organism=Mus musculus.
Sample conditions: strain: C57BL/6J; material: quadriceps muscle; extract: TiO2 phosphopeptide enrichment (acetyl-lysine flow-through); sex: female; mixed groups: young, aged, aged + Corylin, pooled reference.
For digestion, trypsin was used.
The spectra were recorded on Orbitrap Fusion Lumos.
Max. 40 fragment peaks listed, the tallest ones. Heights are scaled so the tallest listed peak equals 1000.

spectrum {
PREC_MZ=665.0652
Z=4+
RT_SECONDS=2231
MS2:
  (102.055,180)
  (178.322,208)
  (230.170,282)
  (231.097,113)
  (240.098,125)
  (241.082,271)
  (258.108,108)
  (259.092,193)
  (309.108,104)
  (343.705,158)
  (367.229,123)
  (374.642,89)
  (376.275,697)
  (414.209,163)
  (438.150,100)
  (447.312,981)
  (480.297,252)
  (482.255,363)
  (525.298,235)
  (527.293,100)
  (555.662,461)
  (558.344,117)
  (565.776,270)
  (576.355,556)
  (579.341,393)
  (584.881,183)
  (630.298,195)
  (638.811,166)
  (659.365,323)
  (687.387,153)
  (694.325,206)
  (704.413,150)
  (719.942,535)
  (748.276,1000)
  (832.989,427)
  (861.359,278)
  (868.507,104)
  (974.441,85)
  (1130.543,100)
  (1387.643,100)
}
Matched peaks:
102.06  immonium E
230.17  intact tag
367.23  b1
374.64  b4^2
376.28  y1
414.21  int REQ
482.26  b2
527.29  int LREQ
565.78  b7^2
630.30  b8^2
694.33  b9^2
748.28  b4
861.36  b5
974.44  b6
1130.54  b7
1387.64  b9
Best match: (tmt)-HDC(triox)DLLREQYEEEQESK(tmt)
Posterior probability: 90%
Modified residues: a TMT 6/10/11-plex tag on the N-terminus, trioxidation on C3 and a TMT 6/10/11-plex tag on K17 | Calculated mass: 2656.2328 Da | Protein's organism: Mus musculus | Measured neutral mass: 2656.232 Da | Order not shown by the fragments: C3-D4, Y10-S16